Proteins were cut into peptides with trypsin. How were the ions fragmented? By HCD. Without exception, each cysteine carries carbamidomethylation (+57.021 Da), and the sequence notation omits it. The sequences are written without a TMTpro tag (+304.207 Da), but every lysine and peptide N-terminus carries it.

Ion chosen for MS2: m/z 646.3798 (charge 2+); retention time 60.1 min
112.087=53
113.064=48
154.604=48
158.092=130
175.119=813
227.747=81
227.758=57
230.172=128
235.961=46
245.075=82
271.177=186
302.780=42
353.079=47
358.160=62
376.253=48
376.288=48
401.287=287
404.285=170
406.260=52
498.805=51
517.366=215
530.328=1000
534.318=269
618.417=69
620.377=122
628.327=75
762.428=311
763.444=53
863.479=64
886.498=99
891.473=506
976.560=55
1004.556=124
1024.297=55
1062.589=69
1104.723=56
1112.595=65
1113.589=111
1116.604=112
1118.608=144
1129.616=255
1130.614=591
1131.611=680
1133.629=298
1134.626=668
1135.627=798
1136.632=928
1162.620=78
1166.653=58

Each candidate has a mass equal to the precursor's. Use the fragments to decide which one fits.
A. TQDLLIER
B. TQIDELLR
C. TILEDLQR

B, that is, TQIDELLR.

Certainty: confident
What each peak is:
175.119,y1
401.287,y3
530.328,y4
886.498,y7
406.260,b1
534.318,b2
762.428,b4
891.473,b5
1004.556,b6
158.092,y1-NH3
271.177,y2-NH3
628.327,y5-NH3
863.479,a5
976.560,a6
358.160,int IDE
112.087,R-NH3 immonium